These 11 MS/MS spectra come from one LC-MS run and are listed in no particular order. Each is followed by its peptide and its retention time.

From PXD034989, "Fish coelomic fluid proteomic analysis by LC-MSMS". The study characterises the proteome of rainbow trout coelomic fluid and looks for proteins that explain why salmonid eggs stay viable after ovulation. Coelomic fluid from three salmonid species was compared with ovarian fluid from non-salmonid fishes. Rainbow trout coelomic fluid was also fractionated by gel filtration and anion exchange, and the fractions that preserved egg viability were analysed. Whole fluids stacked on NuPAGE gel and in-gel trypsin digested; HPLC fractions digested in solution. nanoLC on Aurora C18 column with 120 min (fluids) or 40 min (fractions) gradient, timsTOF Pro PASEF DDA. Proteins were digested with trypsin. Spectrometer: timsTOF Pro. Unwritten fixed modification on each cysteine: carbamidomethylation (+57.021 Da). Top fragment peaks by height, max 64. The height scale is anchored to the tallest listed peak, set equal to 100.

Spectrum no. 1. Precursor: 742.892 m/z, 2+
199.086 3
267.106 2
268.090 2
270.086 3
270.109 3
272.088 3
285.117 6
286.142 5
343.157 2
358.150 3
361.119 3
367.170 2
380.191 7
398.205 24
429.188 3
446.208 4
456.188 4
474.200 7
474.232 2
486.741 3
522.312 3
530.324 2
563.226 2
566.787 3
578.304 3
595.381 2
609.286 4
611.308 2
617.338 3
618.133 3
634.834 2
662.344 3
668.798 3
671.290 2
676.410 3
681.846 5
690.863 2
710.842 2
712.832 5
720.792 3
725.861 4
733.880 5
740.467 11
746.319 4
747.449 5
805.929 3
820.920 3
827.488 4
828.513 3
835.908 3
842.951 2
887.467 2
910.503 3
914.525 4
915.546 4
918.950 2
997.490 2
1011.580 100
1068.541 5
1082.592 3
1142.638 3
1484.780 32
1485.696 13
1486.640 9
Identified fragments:
- y4+, 530.324
- y6+, 740.467
- y7+, 827.488
- y8+, 914.525
- y9+, 1011.580
- y10+, 1142.638
- b3+, 286.142
- b4+, 343.157
- b5+, 474.200
- b11+, 1068.541
- b5-H2O+, 456.188
- a5+, 446.208
- p-H2O++, 733.880
- p+, 1484.780
- int. GDGM, 361.119
Best hit: IGDGMPSSPLILER, secure
Retention time: 67.3 min

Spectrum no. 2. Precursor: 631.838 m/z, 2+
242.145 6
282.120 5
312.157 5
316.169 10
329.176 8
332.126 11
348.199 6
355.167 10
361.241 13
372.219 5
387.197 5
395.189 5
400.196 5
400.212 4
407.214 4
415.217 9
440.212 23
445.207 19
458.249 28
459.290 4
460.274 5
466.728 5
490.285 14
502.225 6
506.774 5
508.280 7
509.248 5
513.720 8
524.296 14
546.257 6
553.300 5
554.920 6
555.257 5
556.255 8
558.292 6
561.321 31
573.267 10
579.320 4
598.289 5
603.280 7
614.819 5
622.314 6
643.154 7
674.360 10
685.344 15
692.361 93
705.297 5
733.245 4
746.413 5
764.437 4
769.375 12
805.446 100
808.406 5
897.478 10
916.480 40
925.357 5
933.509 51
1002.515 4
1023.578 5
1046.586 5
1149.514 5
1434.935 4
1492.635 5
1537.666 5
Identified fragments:
- y3+, 361.241
- y4+, 490.285
- y5+, 561.321
- y6+, 692.361
- y7+, 805.446
- y8+, 933.509
- y9+, 1046.586
- y8-NH3+, 916.480
- y8-H2O++, 458.249
- b3-H2O+, 312.157
- b4-H2O+, 440.212
- b5-H2O+, 553.300
- int. IMA, 316.169
- int. MAE, 332.126
- int. AEIT, 415.217
- int. IMAE, 445.207
Best hit: ESLQIMAEITK, secure
Retention time: 63.3 min

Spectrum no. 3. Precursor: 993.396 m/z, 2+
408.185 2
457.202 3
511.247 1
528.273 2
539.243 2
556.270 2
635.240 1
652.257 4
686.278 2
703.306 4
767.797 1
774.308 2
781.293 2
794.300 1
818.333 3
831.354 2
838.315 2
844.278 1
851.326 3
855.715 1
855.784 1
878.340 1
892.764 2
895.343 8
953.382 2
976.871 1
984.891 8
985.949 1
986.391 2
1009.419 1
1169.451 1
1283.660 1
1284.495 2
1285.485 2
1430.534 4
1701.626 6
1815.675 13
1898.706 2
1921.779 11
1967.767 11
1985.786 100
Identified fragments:
- y3+, 408.185
- y5+, 652.257
- y6+, 781.293
- y7+, 838.315
- y8+, 895.343
- y12+, 1430.534
- y15+, 1701.626
- y15++, 851.326
- y16+, 1815.675
- b5+, 457.202
- b6+, 556.270
- b7+, 703.306
- b8+, 818.333
- y5-NH3+, 635.240
- b6-NH3+, 539.243
- b7-NH3+, 686.278
- a6+, 528.273
- p-NH3++, 984.891
- p+, 1985.786
Best hit: AVNDGVM[Oxidation]DCLGGEDEM[Oxidation]NK, secure
Retention time: 31.5 min

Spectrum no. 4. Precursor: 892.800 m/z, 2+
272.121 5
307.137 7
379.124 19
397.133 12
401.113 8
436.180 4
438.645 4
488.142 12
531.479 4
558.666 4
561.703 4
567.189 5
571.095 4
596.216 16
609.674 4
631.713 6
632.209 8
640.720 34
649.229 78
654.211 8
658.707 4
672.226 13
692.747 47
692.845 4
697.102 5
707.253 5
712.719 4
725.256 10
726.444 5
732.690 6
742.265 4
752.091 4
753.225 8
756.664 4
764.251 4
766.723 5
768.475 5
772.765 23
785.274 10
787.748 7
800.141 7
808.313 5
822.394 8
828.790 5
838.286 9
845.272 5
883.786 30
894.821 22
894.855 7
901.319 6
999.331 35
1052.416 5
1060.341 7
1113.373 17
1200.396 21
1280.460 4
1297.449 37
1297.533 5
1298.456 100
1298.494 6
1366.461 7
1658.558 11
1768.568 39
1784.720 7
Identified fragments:
- y2+, 307.137
- y3+, 436.180
- y4+, 596.216
- y5+, 725.256
- y7+, 999.331
- y8+, 1113.373
- y9+, 1200.396
- y10+, 1297.449
- y10++, 649.229
- y11++, 692.747
- y12++, 772.765
- b3+, 401.113
- b4+, 488.142
- b6+, 672.226
- b9+, 1060.341
- y5-H2O+, 707.253
- y10-NH3++, 640.720
- y11-H2O+, 1366.461
- y12-NH3++, 764.251
- b5-H2O+, 567.189
- b6-H2O+, 654.211
- p-H2O++, 883.786
- int. SPS, 272.121
Best hit: [Gln->pyro-Glu]-QECSPSNNCECECK, secure
Retention time: 14.7 min

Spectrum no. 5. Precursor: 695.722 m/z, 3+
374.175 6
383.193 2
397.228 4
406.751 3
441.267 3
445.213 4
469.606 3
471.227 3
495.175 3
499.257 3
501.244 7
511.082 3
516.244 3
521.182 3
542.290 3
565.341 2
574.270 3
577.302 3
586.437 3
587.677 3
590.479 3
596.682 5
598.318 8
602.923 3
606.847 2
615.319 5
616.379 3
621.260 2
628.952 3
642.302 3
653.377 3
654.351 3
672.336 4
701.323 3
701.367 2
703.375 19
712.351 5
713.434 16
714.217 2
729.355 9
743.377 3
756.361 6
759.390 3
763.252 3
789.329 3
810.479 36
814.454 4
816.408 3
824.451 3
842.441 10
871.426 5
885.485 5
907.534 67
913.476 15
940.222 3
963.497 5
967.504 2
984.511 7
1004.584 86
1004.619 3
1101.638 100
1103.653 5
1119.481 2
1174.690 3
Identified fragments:
- y5+, 616.379
- y6+, 713.434
- y7+, 810.479
- y8+, 907.534
- y9+, 1004.584
- y10+, 1101.638
- b3+, 374.175
- b4+, 445.213
- b6+, 615.319
- b7+, 672.336
- b8+, 729.355
- b9+, 842.441
- b10+, 913.476
- b11+, 984.511
- y7-NH3++, 397.228
- a8+, 701.367
- a10+, 885.485
Best hit: LEMAVAGGLAAPPPPPIQTVR, secure
Retention time: 75.3 min

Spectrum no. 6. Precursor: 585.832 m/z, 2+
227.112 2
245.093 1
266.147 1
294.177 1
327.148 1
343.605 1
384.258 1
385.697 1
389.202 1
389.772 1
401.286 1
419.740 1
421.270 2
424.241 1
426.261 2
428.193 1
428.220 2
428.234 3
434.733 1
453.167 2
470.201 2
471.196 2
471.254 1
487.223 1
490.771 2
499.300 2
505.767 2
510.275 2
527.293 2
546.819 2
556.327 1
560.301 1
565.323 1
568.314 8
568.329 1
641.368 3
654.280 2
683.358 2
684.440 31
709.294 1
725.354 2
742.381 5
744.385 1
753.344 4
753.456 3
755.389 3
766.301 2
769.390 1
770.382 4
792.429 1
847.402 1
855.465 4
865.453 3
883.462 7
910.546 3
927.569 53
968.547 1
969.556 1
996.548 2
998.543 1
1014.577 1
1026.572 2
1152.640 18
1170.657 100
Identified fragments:
- y3+, 401.286
- y6+, 684.440
- y8+, 927.569
- b4+, 487.223
- b7+, 770.382
- b7++, 385.697
- b8+, 883.462
- b9+, 996.548
- y3-NH3+, 384.258
- y8-NH3+, 910.546
- b4-NH3+, 470.201
- b6-NH3+, 654.280
- b6-H2O++, 327.148
- b7-NH3+, 753.344
- b8-H2O+, 865.453
- a7+, 742.381
- a8+, 855.465
- a9+, 968.547
- p+, 1170.657
- a9+ isotope, 969.556
Best hit: QDSRPSVLLR, secure
Retention time: 22.3 min

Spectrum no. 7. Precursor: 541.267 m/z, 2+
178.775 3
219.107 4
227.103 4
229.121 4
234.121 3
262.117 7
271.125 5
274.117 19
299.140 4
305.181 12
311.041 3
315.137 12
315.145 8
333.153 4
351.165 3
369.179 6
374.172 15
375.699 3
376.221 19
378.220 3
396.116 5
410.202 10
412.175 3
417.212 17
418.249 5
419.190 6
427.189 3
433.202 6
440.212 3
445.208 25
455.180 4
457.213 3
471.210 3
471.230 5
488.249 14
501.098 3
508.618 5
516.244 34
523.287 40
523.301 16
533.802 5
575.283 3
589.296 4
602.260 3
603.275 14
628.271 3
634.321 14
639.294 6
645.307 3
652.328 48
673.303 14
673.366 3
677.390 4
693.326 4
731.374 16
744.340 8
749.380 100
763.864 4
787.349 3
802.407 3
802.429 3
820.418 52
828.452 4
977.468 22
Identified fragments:
- y3+, 305.181
- y4+, 376.221
- y5+, 523.287
- y6+, 652.328
- y7+, 749.380
- y8+, 820.418
- b2+, 262.117
- b3+, 333.153
- y6-H2O+, 634.321
- y7-H2O+, 731.374
- y8-H2O+, 802.407
- b3-H2O+, 315.145
- a2+, 234.121
- int. PE, 227.103
- int. PEF, 374.172
- int. FAPE, 445.208
- int. PEFATG, 603.275
Best hit: NFAPEFATGK, secure
Retention time: 70.6 min

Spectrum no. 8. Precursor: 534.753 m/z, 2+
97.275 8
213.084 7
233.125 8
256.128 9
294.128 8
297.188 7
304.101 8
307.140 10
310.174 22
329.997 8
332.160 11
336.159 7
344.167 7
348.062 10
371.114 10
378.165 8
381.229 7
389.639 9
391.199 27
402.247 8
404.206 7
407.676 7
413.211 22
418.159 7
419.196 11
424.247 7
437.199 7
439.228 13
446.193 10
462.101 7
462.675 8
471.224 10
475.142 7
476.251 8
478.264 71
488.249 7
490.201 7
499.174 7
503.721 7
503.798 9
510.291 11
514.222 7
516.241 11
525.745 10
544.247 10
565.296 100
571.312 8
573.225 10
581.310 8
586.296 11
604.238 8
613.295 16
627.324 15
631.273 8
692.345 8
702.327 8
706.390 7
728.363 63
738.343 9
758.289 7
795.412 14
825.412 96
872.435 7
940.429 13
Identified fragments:
- y2+, 310.174
- y4+, 478.264
- y5+, 565.296
- y6+, 728.363
- y7+, 825.412
- y7++, 413.211
- y8+, 940.429
- y7-H2O++, 404.206
- b6-H2O+, 573.225
- p-H2O++, 525.745
- int. DP, 213.084
- int. SPA, 256.128
- int. PAY, 332.160
- int. PYSPA, 516.241
Best hit: GADPYSPAYK, secure
Retention time: 20.9 min

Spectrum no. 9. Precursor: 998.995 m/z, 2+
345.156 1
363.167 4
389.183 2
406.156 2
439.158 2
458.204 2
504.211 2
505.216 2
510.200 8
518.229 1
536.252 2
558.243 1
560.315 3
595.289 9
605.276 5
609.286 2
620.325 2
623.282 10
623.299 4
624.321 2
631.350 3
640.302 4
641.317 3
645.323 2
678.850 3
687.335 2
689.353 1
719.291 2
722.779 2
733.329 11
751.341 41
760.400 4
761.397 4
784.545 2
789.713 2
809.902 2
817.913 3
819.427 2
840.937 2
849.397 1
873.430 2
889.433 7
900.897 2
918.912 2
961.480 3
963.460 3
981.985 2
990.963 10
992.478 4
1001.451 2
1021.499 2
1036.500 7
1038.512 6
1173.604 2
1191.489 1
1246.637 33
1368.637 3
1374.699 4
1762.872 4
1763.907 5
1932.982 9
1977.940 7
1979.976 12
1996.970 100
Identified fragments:
- y5+, 560.315
- y6+, 631.350
- y7+, 760.400
- y8+, 889.433
- y9+, 1036.500
- y11+, 1246.637
- y12+, 1374.699
- y14++, 817.913
- y15+, 1762.872
- b3+, 363.167
- b4+, 510.200
- b5+, 623.282
- b6+, 751.341
- b8+, 961.480
- y12-H2O++, 678.850
- y15-NH3++, 873.430
- b3-H2O+, 345.156
- b5-H2O+, 605.276
- b6-H2O+, 733.329
- a5+, 595.289
- p+, 1996.970
- int. QM[Oxidation]L, 389.183
- int. PIFEEA, 687.335
Best hit: FSQM[Oxidation]LQPIFEEASNIAR, secure
Retention time: 79.0 min

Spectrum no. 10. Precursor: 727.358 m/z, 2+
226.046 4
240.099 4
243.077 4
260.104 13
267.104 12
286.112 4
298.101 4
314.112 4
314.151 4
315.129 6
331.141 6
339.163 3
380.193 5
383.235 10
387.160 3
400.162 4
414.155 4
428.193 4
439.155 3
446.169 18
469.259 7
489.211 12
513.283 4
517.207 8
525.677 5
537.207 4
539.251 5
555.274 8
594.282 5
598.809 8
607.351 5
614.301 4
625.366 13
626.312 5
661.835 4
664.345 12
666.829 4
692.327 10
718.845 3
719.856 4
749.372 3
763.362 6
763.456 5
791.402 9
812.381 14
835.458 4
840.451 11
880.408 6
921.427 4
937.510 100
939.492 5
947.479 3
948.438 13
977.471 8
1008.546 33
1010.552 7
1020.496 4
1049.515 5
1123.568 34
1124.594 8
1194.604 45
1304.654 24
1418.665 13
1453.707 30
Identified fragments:
- y3+, 383.235
- y5+, 625.366
- y7+, 840.451
- y8+, 937.510
- y8++, 469.259
- y9+, 1008.546
- y10+, 1123.568
- y11+, 1194.604
- y12++, 661.835
- b2+, 260.104
- b3+, 331.141
- b4+, 446.169
- b5+, 517.207
- y5-H2O+, 607.351
- y12-H2O+, 1304.654
- b2-NH3+, 243.077
- b3-NH3+, 314.112
- a5+, 489.211
- p-NH3++, 718.845
- p+, 1453.707
- int. QAD, 315.129
- int. LEH, 380.193
- int. PSQLE, 555.274
Best hit: MQADAPSQLEHVK, secure
Retention time: 27.1 min

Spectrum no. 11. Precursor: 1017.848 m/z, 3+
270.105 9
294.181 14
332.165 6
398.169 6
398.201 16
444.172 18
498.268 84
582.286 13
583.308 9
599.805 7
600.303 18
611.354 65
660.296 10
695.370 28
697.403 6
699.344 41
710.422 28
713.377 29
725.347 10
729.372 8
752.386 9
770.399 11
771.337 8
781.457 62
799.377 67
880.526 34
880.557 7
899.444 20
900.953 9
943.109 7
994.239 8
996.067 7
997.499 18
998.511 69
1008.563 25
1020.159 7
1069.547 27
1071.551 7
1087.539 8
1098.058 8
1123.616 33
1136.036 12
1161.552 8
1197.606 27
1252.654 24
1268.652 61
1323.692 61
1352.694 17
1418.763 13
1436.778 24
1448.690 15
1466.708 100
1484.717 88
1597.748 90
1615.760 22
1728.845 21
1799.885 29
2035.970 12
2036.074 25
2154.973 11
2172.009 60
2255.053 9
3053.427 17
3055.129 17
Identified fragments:
- y2+, 294.181
- y4+, 498.268
- y5+, 611.354
- y6+, 710.422
- y7+, 781.457
- y8+, 880.526
- y10+, 1123.616
- y11+, 1252.654
- y12+, 1323.692
- y13+, 1436.778
- b5+, 398.201
- b7+, 600.303
- b8+, 713.377
- b9+, 770.399
- b10+, 899.444
- b11+, 998.511
- b12+, 1069.547
- b13+, 1197.606
- b14+, 1268.652
- b16+, 1484.717
- b17+, 1615.760
- b18+, 1728.845
- b19+, 1799.885
- b22+, 2172.009
- y13-H2O+, 1418.763
- b7-H2O+, 582.286
- b8-H2O+, 695.370
- b9-H2O+, 752.386
- b16-H2O+, 1466.708
- b17-H2O+, 1597.748
- b22-NH3+, 2154.973
- int. SMI, 332.165
- int. AENE, 444.172
Best hit: TGPAATTLGEVAQAESMIAENEVAVIGFFK, secure
Retention time: 102.2 min